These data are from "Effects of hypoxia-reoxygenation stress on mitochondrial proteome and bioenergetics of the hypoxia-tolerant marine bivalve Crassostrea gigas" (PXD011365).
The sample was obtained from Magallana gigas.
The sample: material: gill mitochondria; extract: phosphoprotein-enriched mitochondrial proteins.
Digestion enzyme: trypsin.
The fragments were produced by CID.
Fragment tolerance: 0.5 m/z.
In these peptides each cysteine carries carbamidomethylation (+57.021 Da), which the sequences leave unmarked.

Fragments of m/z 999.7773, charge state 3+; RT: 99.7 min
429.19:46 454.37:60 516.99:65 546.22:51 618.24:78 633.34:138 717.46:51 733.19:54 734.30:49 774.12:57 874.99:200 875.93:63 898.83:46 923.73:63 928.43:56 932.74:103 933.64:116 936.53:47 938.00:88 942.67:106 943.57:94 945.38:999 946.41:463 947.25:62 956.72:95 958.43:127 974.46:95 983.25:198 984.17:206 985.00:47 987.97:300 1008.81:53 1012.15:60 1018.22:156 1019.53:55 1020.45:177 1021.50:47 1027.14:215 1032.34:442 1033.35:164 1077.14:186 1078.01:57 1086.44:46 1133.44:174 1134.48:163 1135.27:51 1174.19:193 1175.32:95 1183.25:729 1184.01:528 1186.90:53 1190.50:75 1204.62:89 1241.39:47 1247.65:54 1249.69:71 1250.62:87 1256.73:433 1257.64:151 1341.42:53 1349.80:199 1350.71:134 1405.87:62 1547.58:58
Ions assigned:
| m/z | ion |
|---|---|
| 618.24 | y5 |
| 733.19 | y6 +D |
| 945.38 | y8 +PD |
| 1032.34 | y9 +S |
| 1133.44 | y10 +T |
| 1204.62 | y11 +A |
| 874.99 | y16++ |
| 956.72 | y17++ +Y |
| 1020.45 | y18++ +K |
| 1077.14 | y19++ +I |
| 1183.25 | y21++ +PD |
| 1256.73 | y22++ +F |
| 1349.80 | y24++ +GE |
| 633.34 | b6 |
| 958.43 | b9 +PDI |
| 1086.44 | b10 +K |
| 1249.69 | b11 +Y |
| 774.12 | b14++ +PAE |
| 932.74 | b17++ +SCA |
| 983.25 | b18++ +T |
| 1027.14 | b19++ +S |
| 1190.50 | b22++ +PDD |
| 928.43 | y8-NH3 |
| 717.46 | y13-H2O++ |
| 1174.19 | y21-H2O++ |
| 1247.65 | y22-H2O++ |
| 974.46 | b18-H2O++ |
| 1018.22 | b19-H2O++ |
| 946.41 | y8 isotope |
| 1033.35 | y9 isotope |
Putative peptide: GIEGEFPDIKYPAESCATSPDDTNNNR
Estimated probability: 0.99
Formula: C125H189N35O49S; Precursor mass error: +0.2 ppm; Protein's organism: Magallana gigas; Precursor neutral mass: 2996.310 Da; Order not fixed by the main ion series: G1-E3, G4-E5, P7-D8, P12-E14, S15-C16, P20-D21, T23-R27